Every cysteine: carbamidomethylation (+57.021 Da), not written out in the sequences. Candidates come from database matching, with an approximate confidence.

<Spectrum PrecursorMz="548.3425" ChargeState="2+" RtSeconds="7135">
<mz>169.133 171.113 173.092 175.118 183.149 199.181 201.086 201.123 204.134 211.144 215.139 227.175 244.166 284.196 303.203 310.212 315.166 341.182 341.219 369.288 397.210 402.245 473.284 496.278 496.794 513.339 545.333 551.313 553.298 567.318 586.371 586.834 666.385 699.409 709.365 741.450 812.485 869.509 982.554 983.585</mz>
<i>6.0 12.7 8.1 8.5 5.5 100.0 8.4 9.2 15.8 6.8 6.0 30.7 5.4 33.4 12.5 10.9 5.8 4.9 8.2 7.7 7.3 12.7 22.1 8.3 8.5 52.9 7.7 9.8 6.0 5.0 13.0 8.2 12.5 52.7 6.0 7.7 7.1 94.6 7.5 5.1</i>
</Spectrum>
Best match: LLGIGEPLVGK, secure
Mods: none
Precursor error: +0.5 ppm
Explained intensity: 68%
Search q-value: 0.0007
Protein's organism: Aquifex aeolicus
Observed mass: 1094.670 Da
Termini: one end was not made by the enzyme
Residues whose order the peaks leave open: G5-E6, P7-L8, G10-K11
Peaks accounted for:
y2: 204.134
y3: 303.203
y5: 513.339
y7: 699.409
y8: 812.485
y9: 869.509
b2: 227.175
b3: 284.196
a2: 199.181
int. LG: 171.113
int. PL-CO: 183.149
int. PL: 211.144
int. PLV: 310.212
int. LGIG: 341.219
int. IGEP: 397.210

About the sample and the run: Organism(s): Aquifex aeolicus. Sample details: strain: VF5; material: cells; medium: SME mineral medium with thiosulfate under H2/CO2; time: late exponential phase; extract: total protein extract (5% SDS), S-Trap digestion. Digestion was done with trypsin. Mass spectrometer: Q Exactive. Fragmentation method: HCD.